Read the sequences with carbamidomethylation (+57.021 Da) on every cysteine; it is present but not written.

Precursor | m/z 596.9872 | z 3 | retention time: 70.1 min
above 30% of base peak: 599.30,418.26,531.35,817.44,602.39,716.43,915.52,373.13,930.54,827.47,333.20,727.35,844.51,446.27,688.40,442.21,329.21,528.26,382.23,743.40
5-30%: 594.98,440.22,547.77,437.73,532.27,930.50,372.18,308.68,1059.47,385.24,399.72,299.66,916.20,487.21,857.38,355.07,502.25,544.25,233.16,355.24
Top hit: QDELLQFAQNAITGLK
Posterior probability: 99%
Theoretical neutral mass: 1787.9418 Da; Error: -1.1 ppm; Matched intensity: 44%; Backbone bonds with an ion: 9 of 15; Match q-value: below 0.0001
Peak assignments: y4 at 418.26; y5 at 531.35; y6 at 602.39; y7 at 716.43; y8 at 844.51; y9 at 915.52; b3 at 373.13; b5 at 599.30; b6 at 727.35; y8-NH3 at 827.47; int(LLQ) at 355.24; int(ITGL) at 385.24

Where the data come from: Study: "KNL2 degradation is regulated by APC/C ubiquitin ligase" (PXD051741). The sample material stems from Arabidopsis thaliana. The study asks how the kinetochore protein KNL2 is degraded in Arabidopsis and tests the role of the APC/C ubiquitin ligase. Tagged KNL2 was affinity-purified from Arabidopsis suspension cells, and the co-purified proteins were identified by gel-based LC-MS/MS to find interaction partners, including ubiquitin-pathway proteins. Sample details: extract: IgG bead affinity purification, in-gel tryptic digest. The proteins underwent trypsin digestion. The instrument in this experiment was maXis.